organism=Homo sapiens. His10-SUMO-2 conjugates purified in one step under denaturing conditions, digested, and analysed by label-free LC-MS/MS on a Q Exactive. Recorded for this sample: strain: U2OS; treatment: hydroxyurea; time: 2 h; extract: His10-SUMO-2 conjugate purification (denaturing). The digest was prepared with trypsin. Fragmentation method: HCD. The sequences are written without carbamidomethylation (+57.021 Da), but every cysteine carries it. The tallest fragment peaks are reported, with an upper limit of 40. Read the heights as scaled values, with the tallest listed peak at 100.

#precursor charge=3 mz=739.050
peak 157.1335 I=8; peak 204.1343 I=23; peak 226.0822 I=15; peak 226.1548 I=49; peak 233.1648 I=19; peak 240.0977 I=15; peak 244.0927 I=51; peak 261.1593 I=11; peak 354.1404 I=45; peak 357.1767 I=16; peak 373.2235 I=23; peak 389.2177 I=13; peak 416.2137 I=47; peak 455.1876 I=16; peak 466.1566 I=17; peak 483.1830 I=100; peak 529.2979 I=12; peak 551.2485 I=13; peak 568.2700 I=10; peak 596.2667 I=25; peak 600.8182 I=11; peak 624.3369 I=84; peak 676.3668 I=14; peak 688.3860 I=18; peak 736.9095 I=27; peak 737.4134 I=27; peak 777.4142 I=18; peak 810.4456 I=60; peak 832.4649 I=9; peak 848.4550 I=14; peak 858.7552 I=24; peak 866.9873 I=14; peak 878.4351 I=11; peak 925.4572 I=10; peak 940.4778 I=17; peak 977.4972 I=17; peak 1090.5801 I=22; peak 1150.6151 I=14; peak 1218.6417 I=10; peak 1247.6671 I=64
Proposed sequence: (pyro)-QQNEIFPKPPLYTFLPDGK - high
Mods: cyclisation to pyroglutamate on the N-terminus | Formula: C106H155N23O29 | Bond coverage: 14 of 18 | Taxon: Homo sapiens
Peak assignments: b4 at 483.1830; y11²⁺ at 624.3369; y11 at 1247.6671; y14²⁺ at 810.4456; int. NE at 244.0927; int. PK at 226.1548; y4 at 416.2137; b3 at 354.1404; y13²⁺ M+1 at 737.4134; y13²⁺ at 736.9095; b5 at 596.2667; y2 at 204.1343; int. FPK at 373.2235; int. IF-CO at 233.1648; y7 at 777.4142; y12²⁺ at 688.3860; y8 at 940.4778; b4-NH3 at 466.1566; a4 at 455.1876; int. NEI at 357.1767; b2 at 240.0977; int. NE-H2O at 226.0822; y15²⁺ at 866.9873; y10 at 1150.6151; y6 at 676.3668; y5 at 529.2979; int. IF at 261.1593; a5 at 568.2700